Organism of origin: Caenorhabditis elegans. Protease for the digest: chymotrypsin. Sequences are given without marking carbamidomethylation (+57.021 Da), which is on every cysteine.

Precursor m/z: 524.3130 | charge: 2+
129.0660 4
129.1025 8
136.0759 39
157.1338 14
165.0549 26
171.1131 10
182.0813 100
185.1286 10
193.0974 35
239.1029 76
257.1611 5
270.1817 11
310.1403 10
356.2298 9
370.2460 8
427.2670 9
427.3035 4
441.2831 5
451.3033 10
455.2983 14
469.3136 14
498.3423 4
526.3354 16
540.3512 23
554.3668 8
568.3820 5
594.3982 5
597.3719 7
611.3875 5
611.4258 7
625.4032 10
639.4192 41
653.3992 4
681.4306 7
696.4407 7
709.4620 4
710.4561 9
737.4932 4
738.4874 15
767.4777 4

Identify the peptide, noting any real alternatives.
LAGKVAVVAGY, 99%

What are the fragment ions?
129.0660 internal AG, 136.0759 immonium Y, 157.1338 a2, 171.1131 internal VA, 182.0813 y1, 185.1286 b2, 239.1029 y2, 257.1611 internal AGK, 270.1817 internal VAV, 310.1403 y3, 356.2298 internal AGKV, 370.2460 b4, 451.3033 b5-H2O, 469.3136 b5, 540.3512 b6, 611.4258 a7, 639.4192 b7, 738.4874 b8

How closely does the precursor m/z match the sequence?
Expected m/z 524.3135; deviation -0.9 ppm.

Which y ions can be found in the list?
y1, y2 and y3.

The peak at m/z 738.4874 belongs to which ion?
The m/z 738.4874 peak is b8, meaning the first 8 residues (LAGKVAVV), charge 1+.